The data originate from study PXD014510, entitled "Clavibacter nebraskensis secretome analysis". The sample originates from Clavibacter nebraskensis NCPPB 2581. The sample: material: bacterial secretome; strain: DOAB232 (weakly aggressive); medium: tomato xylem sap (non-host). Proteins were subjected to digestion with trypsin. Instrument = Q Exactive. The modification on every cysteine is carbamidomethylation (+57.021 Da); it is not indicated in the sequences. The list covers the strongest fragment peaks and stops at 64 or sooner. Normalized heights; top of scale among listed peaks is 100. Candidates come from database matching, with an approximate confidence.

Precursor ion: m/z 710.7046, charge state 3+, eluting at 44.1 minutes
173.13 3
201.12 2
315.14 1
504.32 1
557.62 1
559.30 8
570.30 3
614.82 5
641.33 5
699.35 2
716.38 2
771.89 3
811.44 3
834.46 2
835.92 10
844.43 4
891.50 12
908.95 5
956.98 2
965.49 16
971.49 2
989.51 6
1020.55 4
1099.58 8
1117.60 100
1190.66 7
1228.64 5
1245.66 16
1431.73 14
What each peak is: 504.32 is y4, 891.50 is y8, 1020.55 is y9 +E, 1117.60 is y10 +P, 559.30 is y10++, 1245.66 is y11 +Q, 1431.73 is y12 +W, 716.38 is y12++, 844.43 is y14++ +QQ, 908.95 is y15++ +E, 965.49 is y16++ +L, 201.12 is b2 +TV, 1099.58 is y10-H2O, 1228.64 is y11-NH3, 614.82 is y11-NH3++, 771.89 is y13-NH3++, 835.92 is y14-NH3++, 956.98 is y16-NH3++, 173.13 is a2, 315.14 is int QW
Candidate: TVLEQQWQPEGSSRPFLK [0.99]
Modifications: none
Molecular formula: C96H148N26O29
Monoisotopic mass: 2129.0906 Da
Error: +0.7 ppm
Protein: Secreted 5'-nucleotidase (CMN_01095, A0AAI8ZHI1)
Position in protein: 451-468
Protein's organism: Clavibacter nebraskensis
Observed mass: 2129.092 Da